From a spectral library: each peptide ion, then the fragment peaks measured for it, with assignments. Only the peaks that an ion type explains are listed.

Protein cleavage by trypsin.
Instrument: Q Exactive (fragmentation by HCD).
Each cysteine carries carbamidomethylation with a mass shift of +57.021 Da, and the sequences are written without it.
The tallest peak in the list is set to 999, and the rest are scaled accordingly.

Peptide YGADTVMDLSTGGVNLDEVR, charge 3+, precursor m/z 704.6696
159.076	111	TG internal
175.119	294	y1
201.123	264	TV internal
221.092	238	b2
229.118	126	DL internal
247.075	123	MD internal
274.187	252	y2
403.231	171	y3
407.156	191	b4
518.258	470	y4
589.259	167	b6-H2O
607.274	159	b6
631.342	336	y5
745.384	999	y6
844.459	165	y7
853.336	341	b8
901.474	337	y8
958.496	655	y9
1059.541	258	y10
1146.574	193	y11
Match confidence: firm, 99%

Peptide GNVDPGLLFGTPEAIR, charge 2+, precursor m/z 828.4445
120.081	379	Imm-F
155.081	160	PG internal
172.072	569	b2
175.119	317	y1
268.166	311	PGL internal
271.140	156	b3
381.250	171	PGLL internal
386.166	155	b4
585.336	435	y5
635.862	716	y12^2+
653.324	314	b7
686.389	162	y6
743.405	736	y7
766.410	226	b8
819.428	169	parent-H2O^2+
890.473	999	y8
913.477	133	b9
1003.556	798	y9
1173.661	178	y11
1270.716	888	y12
1385.734	223	y13
Match confidence: firm, 99%